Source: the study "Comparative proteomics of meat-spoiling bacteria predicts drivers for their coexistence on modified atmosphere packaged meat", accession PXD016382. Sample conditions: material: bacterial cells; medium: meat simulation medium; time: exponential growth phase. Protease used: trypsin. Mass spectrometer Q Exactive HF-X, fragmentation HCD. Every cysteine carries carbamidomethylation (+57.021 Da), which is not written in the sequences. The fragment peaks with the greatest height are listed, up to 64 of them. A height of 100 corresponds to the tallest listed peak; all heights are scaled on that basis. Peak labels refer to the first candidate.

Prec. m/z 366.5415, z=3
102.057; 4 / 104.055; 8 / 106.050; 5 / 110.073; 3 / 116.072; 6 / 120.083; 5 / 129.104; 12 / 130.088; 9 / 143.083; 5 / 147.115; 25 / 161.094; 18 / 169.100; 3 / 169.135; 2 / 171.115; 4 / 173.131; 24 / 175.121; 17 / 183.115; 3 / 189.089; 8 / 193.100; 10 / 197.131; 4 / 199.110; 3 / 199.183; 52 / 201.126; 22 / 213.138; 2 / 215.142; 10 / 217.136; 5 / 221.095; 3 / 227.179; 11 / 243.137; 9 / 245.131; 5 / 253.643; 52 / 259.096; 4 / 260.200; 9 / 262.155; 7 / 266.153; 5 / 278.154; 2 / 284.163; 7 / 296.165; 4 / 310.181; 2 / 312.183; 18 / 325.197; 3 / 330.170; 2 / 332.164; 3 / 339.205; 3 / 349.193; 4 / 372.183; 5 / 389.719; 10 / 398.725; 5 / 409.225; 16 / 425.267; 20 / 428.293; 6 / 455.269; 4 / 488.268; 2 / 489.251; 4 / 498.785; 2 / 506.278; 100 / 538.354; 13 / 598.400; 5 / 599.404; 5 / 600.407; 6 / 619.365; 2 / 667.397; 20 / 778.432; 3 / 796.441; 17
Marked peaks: y1 +R at 175.121 | y2 +H at 312.183 | y3 +I at 425.267 | y3++ at 213.138 | y4 +I at 538.354 | y5 +E at 667.397 | y6 +E at 796.441 | y6++ at 398.725 | y6+++ at 266.153 | y7++ +L at 455.269 | y8++ +S at 498.785 | b2 +TS at 189.089 | y5-H2O++ at 325.197 | y6-H2O at 778.432 | y6-H2O++ at 389.719 | b3-H2O at 284.163 | a2 at 161.094 | internal SLE at 330.170 | internal LEE at 372.183 | immonium E at 102.057 | immonium H at 110.073
Possible sequences:
1) TSLEEIIHR (99%)
Share of listed intensity explained: 28% | Bond coverage: 8 of 8 | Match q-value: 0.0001 | Protein match: Quaternary amine transport ATP-binding protein (CKN69_11000, A0A2R8A0R0) | Protein positions: 334-342 | Species: Carnobacterium divergens | Neutral mass: 1096.603 Da